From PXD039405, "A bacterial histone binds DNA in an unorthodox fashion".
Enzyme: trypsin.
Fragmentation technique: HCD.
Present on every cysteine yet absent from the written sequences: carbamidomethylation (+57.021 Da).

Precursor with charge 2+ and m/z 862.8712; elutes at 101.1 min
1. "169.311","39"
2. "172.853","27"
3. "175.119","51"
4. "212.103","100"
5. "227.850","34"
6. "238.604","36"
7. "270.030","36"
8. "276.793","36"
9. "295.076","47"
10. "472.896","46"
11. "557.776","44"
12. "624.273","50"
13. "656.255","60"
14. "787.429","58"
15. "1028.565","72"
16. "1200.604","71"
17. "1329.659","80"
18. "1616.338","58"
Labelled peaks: 175.119 (y(1) +R) | 787.429 (y(6)) | 1028.565 (y(8) +LQ) | 1200.604 (y(10) +GD) | 295.076 (b(2) +M(+15.99)M(+15.99))
Assignment: M(+15.99)M(+15.99)DDGDLQQANWLR
Assignment confidence: 0.90
Mods: oxidation on M1 and oxidation on M2; Theoretical neutral mass: 1723.7294 Da; Precursor mass error: -0.9 ppm; Bond coverage: 5 of 13; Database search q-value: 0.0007; Precursor neutral mass: 1723.728 Da; Order not shown by the fragments: G5-D6, L7-Q8, Q9-L13